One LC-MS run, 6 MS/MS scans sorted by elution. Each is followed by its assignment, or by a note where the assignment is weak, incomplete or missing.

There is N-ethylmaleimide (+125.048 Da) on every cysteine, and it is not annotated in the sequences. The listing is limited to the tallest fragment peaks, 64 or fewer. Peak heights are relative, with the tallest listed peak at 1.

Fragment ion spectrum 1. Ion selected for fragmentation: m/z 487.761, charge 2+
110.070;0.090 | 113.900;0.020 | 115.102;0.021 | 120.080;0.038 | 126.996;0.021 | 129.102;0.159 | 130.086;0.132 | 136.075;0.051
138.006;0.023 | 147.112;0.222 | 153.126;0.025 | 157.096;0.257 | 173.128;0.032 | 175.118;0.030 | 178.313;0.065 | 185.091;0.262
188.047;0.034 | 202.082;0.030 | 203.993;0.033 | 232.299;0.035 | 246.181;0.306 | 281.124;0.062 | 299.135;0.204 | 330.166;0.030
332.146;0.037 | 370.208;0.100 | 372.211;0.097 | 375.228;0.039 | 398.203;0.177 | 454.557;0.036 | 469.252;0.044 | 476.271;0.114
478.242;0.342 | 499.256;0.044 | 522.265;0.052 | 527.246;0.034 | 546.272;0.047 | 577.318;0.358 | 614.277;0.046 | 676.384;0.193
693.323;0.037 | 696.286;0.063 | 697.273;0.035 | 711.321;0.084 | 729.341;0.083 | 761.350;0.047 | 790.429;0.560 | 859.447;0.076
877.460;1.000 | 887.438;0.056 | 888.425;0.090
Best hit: PSNVTTEVK [near certain]
Annotated peaks:
- y1, 147.112
- y2, 246.181
- y4, 476.271
- y5, 577.318
- y6, 676.384
- y7, 790.429
- y8, 877.460
- b2, 185.091
- b3, 299.135
- b4, 398.203
- b5, 499.256
- b7, 729.341
- y1-H2O, 129.102
- y1-NH3, 130.086
- y8-H2O, 859.447
- b3-H2O, 281.124
- a2, 157.096
- a4, 370.208
- internal SN, 202.082
- internal TEV, 330.166
- internal TTE, 332.146

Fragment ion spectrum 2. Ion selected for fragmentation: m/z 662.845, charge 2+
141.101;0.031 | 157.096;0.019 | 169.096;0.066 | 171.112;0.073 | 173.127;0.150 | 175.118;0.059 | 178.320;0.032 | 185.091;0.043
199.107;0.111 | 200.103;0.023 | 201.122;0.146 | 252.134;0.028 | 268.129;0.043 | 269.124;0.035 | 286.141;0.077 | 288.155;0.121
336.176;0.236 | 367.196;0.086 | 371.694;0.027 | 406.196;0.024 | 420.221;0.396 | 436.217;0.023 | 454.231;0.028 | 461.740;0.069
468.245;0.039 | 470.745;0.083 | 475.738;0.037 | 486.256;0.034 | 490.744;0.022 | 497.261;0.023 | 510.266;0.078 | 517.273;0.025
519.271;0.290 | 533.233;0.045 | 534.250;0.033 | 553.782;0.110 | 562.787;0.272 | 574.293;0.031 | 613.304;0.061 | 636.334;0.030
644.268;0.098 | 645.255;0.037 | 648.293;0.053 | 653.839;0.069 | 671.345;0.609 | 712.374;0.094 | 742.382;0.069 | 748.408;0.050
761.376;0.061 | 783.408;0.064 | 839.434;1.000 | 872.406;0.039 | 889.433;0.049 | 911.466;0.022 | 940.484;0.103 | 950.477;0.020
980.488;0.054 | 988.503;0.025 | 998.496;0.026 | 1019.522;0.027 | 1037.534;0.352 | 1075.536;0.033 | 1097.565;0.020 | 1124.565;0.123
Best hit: SLSPTPAPGPSSAR [near certain]
Annotated peaks:
- y1, 175.118
- y4, 420.221
- y5, 517.273
- y6, 574.293
- y7, 671.345
- y7++, 336.176
- y8, 742.382
- y8++, 371.694
- y9, 839.434
- y10, 940.484
- y10++, 470.745
- y11, 1037.534
- y11++, 519.271
- y12, 1124.565
- y12++, 562.787
- b2, 201.122
- b3, 288.155
- b5, 486.256
- y10-H2O++, 461.740
- y11-H2O, 1019.522
- y11-H2O++, 510.266
- y12-H2O++, 553.782
- b4-H2O, 367.196
- b5-H2O, 468.245
- b7-H2O, 636.334
- a2, 173.127
- parent-H2O++, 653.839
- internal PA-CO, 141.101
- internal SP-CO, 157.096
- internal PA, 169.096
- internal PT-CO, 171.112
- internal SP, 185.091
- internal PT, 199.107
- internal PGP, 252.134
- internal SPT-H2O, 268.129
- internal SPT, 286.141

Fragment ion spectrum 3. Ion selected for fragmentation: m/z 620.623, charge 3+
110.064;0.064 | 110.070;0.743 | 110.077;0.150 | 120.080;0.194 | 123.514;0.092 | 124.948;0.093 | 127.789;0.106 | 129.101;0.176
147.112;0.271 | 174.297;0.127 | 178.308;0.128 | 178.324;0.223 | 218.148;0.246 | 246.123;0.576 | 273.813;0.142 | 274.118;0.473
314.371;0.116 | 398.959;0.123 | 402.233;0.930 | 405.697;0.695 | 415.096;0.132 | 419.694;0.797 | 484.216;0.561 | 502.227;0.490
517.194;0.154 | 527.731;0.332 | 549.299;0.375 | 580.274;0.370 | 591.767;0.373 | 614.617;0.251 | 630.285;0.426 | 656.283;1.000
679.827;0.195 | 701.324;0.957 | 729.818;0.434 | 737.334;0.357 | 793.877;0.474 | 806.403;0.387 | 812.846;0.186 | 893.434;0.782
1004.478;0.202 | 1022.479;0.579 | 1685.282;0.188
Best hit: no peptide assigned

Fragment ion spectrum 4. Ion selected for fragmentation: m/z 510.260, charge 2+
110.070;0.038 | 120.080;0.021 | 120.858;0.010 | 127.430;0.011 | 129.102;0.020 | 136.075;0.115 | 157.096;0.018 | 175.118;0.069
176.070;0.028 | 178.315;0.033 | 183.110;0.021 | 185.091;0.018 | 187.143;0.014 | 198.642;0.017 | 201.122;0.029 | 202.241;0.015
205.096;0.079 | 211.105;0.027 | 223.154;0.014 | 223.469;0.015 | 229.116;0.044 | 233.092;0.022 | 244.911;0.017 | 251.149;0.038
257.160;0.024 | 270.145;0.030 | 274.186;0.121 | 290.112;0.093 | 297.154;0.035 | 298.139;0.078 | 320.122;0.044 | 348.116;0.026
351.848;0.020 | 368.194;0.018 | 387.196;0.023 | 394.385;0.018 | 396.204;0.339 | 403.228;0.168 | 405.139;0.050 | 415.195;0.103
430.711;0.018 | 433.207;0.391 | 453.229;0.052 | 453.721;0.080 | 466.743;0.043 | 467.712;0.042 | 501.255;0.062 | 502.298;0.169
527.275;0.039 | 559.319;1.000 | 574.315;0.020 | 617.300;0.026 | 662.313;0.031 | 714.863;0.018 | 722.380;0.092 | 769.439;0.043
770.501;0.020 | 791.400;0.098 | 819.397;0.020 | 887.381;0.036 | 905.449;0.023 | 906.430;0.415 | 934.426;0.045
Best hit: LDS(-18.01)YGVEVR [very likely]
Annotated peaks:
- y1, 175.118
- y2, 274.186
- y3, 403.228
- y4, 502.298
- y5, 559.319
- y6, 722.380
- y7, 791.400
- y7++, 396.204
- y8, 906.430
- y8++, 453.721
- b2, 229.116
- b3, 298.139
- y2-NH3, 257.160
- y7-H2O++, 387.196
- b2-H2O, 211.105
- a2, 201.122
- a3, 270.145
- parent-H2O++, 501.255
- internal GV-CO, 129.102
- internal GV, 157.096
- internal S(-18.01)Y-CO, 205.096
- internal S(-18.01)Y, 233.092
- internal S(-18.01)YG, 290.112
- internal DS(-18.01)Y, 348.116
- internal DS(-18.01)YG, 405.139
- Imm-Y, 136.075

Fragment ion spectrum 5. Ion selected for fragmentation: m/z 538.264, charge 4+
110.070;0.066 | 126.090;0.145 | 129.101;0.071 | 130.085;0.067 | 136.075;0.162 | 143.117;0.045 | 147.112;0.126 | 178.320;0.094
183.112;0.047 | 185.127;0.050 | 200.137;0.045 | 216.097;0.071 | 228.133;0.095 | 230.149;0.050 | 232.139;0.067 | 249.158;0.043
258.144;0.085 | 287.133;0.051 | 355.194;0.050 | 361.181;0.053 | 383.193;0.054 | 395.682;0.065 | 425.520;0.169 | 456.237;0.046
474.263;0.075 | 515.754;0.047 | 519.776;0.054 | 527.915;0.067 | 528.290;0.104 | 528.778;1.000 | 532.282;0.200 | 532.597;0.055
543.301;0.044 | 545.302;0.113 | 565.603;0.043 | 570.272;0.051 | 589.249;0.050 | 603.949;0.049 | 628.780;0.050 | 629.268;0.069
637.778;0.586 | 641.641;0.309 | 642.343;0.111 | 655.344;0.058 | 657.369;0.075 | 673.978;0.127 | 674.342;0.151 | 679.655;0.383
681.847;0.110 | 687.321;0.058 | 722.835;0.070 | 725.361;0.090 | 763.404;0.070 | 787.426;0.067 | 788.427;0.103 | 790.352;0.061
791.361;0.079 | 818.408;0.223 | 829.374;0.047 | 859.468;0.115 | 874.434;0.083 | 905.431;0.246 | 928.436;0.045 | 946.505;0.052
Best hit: INLDLHAVPGSQN(+0.98)GYNHSGR [very likely]; or INLDLHAVPGSQ(+0.98)NGYNHSGR [long shot]
Too few site-determining ions to place the modification firmly.
Annotated peaks (first sequence):
- y2, 232.139
- y5, 570.272
- y7, 790.352
- y7++, 395.682
- y11++, 589.249
- y12++, 637.778
- y12+++, 425.520
- y13++, 687.321
- y14++, 722.835
- y15++, 791.361
- y15+++, 527.915
- y16+++, 565.603
- y17++, 905.431
- y17+++, 603.949
- y18+++, 641.641
- y19+++, 679.655
- b2, 228.133
- b4, 456.237
- y12-H2O++, 628.780
- y12-NH3++, 629.268
- b8-NH3, 859.468
- a2, 200.137
- internal SQ, 216.097
- Imm-H, 110.070
- Imm-Y, 136.075

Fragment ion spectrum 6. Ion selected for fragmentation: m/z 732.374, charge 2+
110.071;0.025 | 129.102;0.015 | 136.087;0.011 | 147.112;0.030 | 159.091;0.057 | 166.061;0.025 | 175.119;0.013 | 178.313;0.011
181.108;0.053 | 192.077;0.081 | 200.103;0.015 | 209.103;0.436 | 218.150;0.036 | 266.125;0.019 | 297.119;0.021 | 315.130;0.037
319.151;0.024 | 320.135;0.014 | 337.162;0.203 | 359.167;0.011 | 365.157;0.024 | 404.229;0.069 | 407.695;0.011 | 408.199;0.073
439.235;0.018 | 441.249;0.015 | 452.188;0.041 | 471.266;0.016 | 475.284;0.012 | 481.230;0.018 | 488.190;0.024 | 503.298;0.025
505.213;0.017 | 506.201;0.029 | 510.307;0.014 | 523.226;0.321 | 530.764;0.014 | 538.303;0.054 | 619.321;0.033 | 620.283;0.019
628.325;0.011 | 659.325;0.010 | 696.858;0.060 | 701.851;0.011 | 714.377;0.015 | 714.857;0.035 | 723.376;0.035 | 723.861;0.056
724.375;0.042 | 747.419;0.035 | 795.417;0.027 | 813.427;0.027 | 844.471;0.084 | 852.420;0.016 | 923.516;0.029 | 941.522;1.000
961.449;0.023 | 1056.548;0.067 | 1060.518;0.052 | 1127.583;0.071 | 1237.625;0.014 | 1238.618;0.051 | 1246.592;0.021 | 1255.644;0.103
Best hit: AHQADPPPFVWAK [near certain]
Annotated peaks:
- y1, 147.112
- y2, 218.150
- y3, 404.229
- y4, 503.298
- y6, 747.419
- y7, 844.471
- y8, 941.522
- y8++, 471.266
- y9, 1056.548
- y10, 1127.583
- y11, 1255.644
- y11++, 628.325
- y12++, 696.858
- b2, 209.103
- b3, 337.162
- b4, 408.199
- b5, 523.226
- b6, 620.283
- b7++, 359.167
- b8++, 407.695
- b9, 961.449
- b9++, 481.230
- b10, 1060.518
- b10++, 530.764
- b11, 1246.592
- b12++, 659.325
- y1-H2O, 129.102
- y11-H2O, 1237.625
- y11-NH3, 1238.618
- y11-H2O++, 619.321
- b3-H2O, 319.151
- b3-NH3, 320.135
- b5-H2O, 505.213
- b5-NH3, 506.201
- a2, 181.108
- parent-H2O++, 723.376
- parent-NH3++, 723.861
- internal QA, 200.103
- internal HQ, 266.125
- internal QAD, 315.130
- internal PPPF, 439.235
- internal PPFV, 441.249
- internal HQAD, 452.188
- internal PPPFV, 538.303
- Imm-H, 110.071
- Imm-W, 159.091

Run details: The study covers Yarrowia lipolytica and Rhodotorula toruloides. Conditions of this sample: strain: IFO0880; material: cells; method: label-free data-dependent acquisition, Orbitrap Fusion Lumos. Protease: trypsin. Fragmentation mode: HCD.